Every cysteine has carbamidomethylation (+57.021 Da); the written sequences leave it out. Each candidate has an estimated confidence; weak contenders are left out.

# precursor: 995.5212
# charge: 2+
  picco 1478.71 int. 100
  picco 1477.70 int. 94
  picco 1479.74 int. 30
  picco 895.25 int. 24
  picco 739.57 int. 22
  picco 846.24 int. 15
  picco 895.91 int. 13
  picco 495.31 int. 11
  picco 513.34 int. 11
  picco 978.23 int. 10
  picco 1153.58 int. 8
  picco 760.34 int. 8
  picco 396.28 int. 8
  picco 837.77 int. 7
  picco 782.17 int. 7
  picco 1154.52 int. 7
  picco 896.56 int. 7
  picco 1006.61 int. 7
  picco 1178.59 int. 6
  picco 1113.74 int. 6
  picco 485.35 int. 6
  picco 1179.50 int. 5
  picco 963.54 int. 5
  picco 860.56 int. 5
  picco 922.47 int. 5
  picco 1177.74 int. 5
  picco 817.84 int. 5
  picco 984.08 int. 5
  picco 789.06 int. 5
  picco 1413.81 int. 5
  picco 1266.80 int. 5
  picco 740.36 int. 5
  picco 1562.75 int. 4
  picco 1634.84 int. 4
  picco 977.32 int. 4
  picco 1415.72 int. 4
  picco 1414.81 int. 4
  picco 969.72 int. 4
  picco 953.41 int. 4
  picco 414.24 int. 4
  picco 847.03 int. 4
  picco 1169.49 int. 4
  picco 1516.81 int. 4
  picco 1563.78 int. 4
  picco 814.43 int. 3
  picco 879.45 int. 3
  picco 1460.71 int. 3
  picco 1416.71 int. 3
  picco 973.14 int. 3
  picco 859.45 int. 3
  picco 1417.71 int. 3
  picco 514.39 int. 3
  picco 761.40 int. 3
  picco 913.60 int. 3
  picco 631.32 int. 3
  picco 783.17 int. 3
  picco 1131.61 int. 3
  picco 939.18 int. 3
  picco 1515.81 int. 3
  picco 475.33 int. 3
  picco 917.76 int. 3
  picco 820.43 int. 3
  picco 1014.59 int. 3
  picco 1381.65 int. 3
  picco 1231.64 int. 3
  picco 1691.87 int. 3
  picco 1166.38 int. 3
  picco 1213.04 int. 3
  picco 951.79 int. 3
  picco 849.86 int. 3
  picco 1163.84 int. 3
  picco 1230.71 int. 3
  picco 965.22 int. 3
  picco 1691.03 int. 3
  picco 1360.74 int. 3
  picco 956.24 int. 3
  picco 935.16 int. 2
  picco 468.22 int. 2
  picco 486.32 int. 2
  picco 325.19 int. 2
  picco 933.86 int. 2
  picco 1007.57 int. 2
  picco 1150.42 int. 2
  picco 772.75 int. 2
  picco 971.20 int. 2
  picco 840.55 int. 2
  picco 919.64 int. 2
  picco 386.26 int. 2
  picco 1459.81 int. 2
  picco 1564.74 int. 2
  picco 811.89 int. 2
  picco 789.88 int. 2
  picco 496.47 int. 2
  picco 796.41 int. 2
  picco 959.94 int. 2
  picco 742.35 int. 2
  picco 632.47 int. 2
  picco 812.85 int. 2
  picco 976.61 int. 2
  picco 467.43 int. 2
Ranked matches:
- SLVGGVPNLFM(+15.99)VEGVDNVK | 99%
Molecular formula: C88H144N22O28S
Calculated monoisotopic mass: 1989.0241 Da
Share of listed intensity explained: 57%
Bonds covered: 11 of 18
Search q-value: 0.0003
From protein: Pyridoxal phosphate homeostasis protein (KP509_28G039400, A0A8T2RCM5)
Stretches of unproven order: S1-L2, P7-N8, G14-V15, D16-K19
Annotation: 386.26 a5, 396.28 b5-H2O, 414.24 b5, 475.33 y4, 485.35 a6, 495.31 b6-H2O, 496.47 b6-H2O+i, 513.34 b6, 514.39 b6+i, 631.32 y6, 739.57 y13(2+), 742.35 y7-H2O, 760.34 y7, 761.40 y7+i, 820.43 b9-NH3, 846.24 y16(2+), 859.45 y8, 895.25 y17(2+), 1006.61 y9, 1007.57 y9+i, 1113.74 b11-H2O, 1131.61 b11, 1153.58 y10, 1154.52 y10+i, 1230.71 b12, 1266.80 y11, 1459.81 y13-H2O, 1460.71 y13-NH3, 1477.70 y13, 1478.71 y13+i, 1515.81 b15

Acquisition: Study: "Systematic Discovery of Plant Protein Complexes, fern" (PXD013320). The sample analysed here came from Ceratopteris richardii. Conditions of this sample: run type: fraction series; material: frond extract; extract: native extract, size exclusion chromatography. Digest: trypsin. Analysis was carried out on Orbitrap Fusion. Fragment masses are of low resolution, good to about 0.5 m/z.